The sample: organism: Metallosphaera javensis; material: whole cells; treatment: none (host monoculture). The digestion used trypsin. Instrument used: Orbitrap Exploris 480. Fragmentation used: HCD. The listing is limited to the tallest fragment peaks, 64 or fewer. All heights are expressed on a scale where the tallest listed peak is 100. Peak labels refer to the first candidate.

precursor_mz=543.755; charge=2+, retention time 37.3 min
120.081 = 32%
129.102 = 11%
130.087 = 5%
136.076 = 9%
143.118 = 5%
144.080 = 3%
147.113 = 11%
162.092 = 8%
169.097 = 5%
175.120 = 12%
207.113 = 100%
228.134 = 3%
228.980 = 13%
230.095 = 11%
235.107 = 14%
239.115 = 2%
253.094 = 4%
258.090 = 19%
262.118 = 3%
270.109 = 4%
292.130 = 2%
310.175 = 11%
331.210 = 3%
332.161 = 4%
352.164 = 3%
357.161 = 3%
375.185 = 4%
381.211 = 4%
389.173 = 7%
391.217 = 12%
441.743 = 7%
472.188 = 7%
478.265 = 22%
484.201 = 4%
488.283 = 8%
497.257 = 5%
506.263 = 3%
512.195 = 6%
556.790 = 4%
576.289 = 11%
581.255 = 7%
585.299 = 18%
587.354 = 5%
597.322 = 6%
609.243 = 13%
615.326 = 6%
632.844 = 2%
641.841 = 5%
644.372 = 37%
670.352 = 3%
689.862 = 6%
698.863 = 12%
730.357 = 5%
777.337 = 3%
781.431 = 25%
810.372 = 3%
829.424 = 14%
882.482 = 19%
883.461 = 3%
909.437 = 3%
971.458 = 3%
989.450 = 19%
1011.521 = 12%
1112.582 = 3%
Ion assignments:
147.113 y1
310.175 y2
381.211 y3
478.265 y4
615.326 y5
730.357 y6
829.424 y7
989.450 y8
258.090 b2
357.161 b3
472.188 b4
609.243 b5
777.337 b7
389.173 b7²⁺
129.102 y1-H2O
130.087 y1-NH3
971.458 y8-H2O
230.095 a2
581.255 a5
332.161 PAY internal
352.164 VDH internal
512.195 C[Carbamidomethyl]VDH internal
136.076 immonium Y
Peptide: PC[Carbamidomethyl]VDHPAYK
Estimated confidence: almost certain
Elemental formula: C48H71N13O14S
Share of listed intensity explained: 32%
Observed mass: 1085.495 Da
Peptide ends: one end was not made by the enzyme